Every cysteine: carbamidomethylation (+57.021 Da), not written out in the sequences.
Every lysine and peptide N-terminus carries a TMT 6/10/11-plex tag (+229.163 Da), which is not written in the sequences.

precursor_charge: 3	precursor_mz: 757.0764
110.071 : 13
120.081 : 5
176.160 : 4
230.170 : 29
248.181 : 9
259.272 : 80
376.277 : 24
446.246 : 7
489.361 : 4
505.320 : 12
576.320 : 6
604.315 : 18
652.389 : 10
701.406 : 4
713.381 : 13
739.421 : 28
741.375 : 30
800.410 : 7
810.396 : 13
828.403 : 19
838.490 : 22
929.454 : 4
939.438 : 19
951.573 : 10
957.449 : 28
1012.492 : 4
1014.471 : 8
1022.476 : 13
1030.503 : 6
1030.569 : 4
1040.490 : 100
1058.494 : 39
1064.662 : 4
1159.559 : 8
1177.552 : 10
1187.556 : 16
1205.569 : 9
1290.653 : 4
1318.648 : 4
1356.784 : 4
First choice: TDGTHSETFIIVSFEK
Probability correct: 99%
Molecular formula: C97[13C]8H163N21[15N]2O32; Calculated mass: 2268.2044 Da; Mass error: +1.3 ppm; Intensity explained: 77%; Cleavages seen: 13 of 15; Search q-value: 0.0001; Taxon: Bacillus subtilis; Neutral mass: 2268.207 Da; Residues whose order the peaks leave open: T1-D2, G3-T4
Peak identities:
* 376.277 = y1
* 505.320 = y2
* 652.389 = y3
* 739.421 = y4
* 838.490 = y5
* 951.573 = y6
* 1064.662 = y7
* 446.246 = b2
* 604.315 = b4
* 741.375 = b5
* 828.403 = b6
* 957.449 = b7
* 1058.494 = b8
* 1205.569 = b9
* 1318.648 = b10
* 810.396 = b6-H2O
* 939.438 = b7-H2O
* 1040.490 = b8-H2O
* 1187.556 = b9-H2O
* 800.410 = b13-H2O^2
* 576.320 = a4
* 713.381 = a5
* 929.454 = a7
* 1030.503 = a8
* 1290.653 = a10
* 110.071 = imm H
* 120.081 = imm F
* 230.170 = tag ion

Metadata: The sample derives from Bacillus subtilis PY79. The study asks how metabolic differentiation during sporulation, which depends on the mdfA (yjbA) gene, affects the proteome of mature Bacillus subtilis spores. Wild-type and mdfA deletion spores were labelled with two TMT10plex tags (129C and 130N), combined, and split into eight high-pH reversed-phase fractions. Experimental condition: strain: PY79; material: mature spores; extract: high pH reversed-phase peptide fraction; fraction: 4. Digestion protease: trypsin. The mass spectrometer used for acquisition was Orbitrap Fusion.